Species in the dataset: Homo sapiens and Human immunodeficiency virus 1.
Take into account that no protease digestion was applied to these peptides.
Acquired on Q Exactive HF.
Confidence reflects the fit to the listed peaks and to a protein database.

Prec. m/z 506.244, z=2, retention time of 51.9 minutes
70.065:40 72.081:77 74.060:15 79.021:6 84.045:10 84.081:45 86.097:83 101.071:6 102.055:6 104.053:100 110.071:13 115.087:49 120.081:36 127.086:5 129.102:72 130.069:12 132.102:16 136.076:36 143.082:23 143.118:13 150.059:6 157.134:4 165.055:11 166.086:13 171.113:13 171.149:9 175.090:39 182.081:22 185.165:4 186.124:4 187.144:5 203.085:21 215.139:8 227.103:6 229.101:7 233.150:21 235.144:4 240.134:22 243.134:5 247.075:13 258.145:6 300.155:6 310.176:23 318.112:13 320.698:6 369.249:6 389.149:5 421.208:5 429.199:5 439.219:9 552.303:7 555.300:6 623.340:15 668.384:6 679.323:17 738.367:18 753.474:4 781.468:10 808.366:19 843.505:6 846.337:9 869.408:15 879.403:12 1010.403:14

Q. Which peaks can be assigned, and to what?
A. 182.081 y_1 +Y | 310.176 y_2 +K | 439.219 y_3 +E | 552.303 y_4 +L | 623.340 y_5 +A | 738.367 y_6 +D | 869.408 y_7 +M | 143.082 b_2 +AA | 389.149 b_4 +MD | 421.208 y_3-H2O | 115.087 a_2 | 300.155 internal DAL | 318.112 internal AMD | 429.199 internal DALE | 84.045 imm(E-H2O) | 84.081 imm(K-NH3) | 86.097 imm(L/I) | 102.055 imm(E) | 104.053 imm(M) | 136.076 imm(Y)

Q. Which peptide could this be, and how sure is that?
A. AAMDALEKY, probability 99%